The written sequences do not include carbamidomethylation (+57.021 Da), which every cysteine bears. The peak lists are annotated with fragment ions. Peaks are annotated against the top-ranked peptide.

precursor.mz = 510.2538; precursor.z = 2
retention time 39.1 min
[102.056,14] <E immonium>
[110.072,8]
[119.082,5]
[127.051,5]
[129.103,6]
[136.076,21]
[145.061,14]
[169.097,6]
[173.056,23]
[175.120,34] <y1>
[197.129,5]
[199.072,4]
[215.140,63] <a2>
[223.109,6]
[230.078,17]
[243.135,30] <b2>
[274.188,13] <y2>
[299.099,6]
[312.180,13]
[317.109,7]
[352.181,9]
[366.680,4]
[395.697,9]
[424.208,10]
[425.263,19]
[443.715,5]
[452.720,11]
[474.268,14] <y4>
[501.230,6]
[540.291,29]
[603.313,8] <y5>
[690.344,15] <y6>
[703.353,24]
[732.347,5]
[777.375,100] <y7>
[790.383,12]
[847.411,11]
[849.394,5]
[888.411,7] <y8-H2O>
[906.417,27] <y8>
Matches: {"LQ[+0.9840]SSEAEVR": "99%"}
Chemical formula: C41H70N12O18; Monoisotopic mass: 1018.4931 Da; Precursor mass error: -0.1 ppm; Protein match: Ribosome-binding protein 1 (RRBP1, Q9P2E9); Protein positions: 922-930; Taxon: Homo sapiens; Precursor neutral mass: 1018.493 Da; Stretches of unproven order: A6-E7

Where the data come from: The sample was prepared from Homo sapiens. Sample conditions: material: cells; extract: HLA class I bound peptides (immunoprecipitation); fraction: SCX fraction 1. Precursor fragmentation: HCD.